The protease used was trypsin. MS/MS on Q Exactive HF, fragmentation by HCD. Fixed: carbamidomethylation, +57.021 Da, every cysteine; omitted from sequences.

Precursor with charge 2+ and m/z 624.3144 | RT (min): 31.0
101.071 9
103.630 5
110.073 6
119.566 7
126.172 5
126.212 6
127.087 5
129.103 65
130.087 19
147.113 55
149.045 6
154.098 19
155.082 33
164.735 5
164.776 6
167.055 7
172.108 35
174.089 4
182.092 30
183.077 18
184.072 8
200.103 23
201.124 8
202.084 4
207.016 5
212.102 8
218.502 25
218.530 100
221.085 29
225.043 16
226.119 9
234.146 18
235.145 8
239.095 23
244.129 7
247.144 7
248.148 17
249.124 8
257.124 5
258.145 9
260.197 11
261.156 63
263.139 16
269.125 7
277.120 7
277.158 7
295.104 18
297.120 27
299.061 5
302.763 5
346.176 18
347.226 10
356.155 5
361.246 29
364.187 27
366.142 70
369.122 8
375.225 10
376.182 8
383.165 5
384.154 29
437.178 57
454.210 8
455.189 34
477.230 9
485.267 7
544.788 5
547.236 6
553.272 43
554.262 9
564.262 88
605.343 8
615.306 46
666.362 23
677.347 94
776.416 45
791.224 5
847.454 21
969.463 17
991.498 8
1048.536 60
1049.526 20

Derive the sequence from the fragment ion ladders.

With m/z 624.3144 and charge 2+, the precursor has a neutral mass of 1246.614 Da.

y ions, from the C-terminus, starting at water plus a proton (19.018):
y1 147.113: +128.095 = K
y2 261.156: +114.043 = N
y3 376.182: +115.026 = D
y4 477.230: +101.048 = T
y5 564.262: +87.032 = S
y6 677.347: +113.085 = L/I
y7 776.416: +99.069 = V
y8 847.454: +71.038 = A
y10 991.498: +144.044 = tentatively G + S, order unknown
y11 1048.536: +57.038 = G
Last y ion to MH+: 199.09 = tentatively A + Q, order unknown

b ions in order from the N-terminus, measured from a proton (1.007):
b2 200.103: +199.096 = tentatively A + Q, order unknown
b3 257.124: +57.021 = G

Putting the steps together: {199.096}G{144.044}AVLSTDNK. This is not a full sequence. L = Leu or Ile.

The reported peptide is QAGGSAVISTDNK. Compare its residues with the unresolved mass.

Gap 199.096 -> QA (199.096)
Gap 144.044 -> GS (144.053)
Total: 1246.615 Da calculated, 1246.614 Da from the precursor.

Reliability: 0.99
Peak identities: a(1) at 101.07, y(1)-H2O at 129.10, y(1)-NH3 at 130.09, y(1) at 147.11, a(2) at 172.11, b(2)-H2O at 182.09, b(2)-NH3 at 183.08, int. GGS-H2O at 184.07, b(2) at 200.10, int. IS at 201.12, int. GGS at 202.08, y(2)-NH3 at 244.13, b(3) at 257.12, int. SAV at 258.15, y(2) at 261.16, b(4)-NH3 at 297.12, y(3) at 376.18, b(5)-H2O at 383.17, b(5)-NH3 at 384.15, b(6)-NH3 at 455.19, y(4) at 477.23, y(5)-NH3 at 547.24, b(7)-H2O at 553.27, b(7)-NH3 at 554.26, y(5) at 564.26, prec-H2O(2+) at 615.31, b(8)-H2O at 666.36, y(6) at 677.35, y(7) at 776.42, y(8) at 847.45, b(11)-H2O at 969.46, y(10) at 991.50, y(11) at 1048.54